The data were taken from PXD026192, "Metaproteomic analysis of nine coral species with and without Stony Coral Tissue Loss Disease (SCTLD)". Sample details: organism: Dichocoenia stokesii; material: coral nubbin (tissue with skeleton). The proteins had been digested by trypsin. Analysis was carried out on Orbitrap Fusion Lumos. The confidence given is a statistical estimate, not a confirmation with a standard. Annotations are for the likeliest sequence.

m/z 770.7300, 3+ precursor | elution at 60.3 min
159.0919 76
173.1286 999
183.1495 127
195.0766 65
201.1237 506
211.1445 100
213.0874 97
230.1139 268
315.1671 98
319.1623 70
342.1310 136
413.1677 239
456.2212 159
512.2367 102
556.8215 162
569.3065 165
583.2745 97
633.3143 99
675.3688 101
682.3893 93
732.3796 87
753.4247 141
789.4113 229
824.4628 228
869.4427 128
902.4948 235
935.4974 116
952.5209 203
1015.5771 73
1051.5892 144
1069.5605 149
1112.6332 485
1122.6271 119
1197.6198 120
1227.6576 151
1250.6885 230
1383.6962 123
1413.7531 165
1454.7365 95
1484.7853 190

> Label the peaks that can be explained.
319.1623 is y3 +GDK | 456.2212 is y4 +H | 569.3065 is y5 +L | 682.3893 is y6 +I | 753.4247 is y7 +A | 824.4628 is y8 +A | 952.5209 is y9 +Q | 1051.5892 is y10 +V | 1122.6271 is y11 +A | 1250.6885 is y13 +GA | 1413.7531 is y14 +Y | 1484.7853 is y15 +A | 201.1237 is b2 +SI | 315.1671 is b3 +N | 935.4974 is y9-NH3 | 173.1286 is a2 | 213.0874 is int PD | 342.1310 is int PDE | 413.1677 is int PDEA | 512.2367 is int PDEAV | 583.2745 is int PDEAVA

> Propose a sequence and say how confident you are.
SINPDEAVAYGAAVQAAILHGDK [0.99]

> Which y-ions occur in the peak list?
y3, y4, y5, y6, y7, y8, y9, y10, y11, y13, y14 and y15.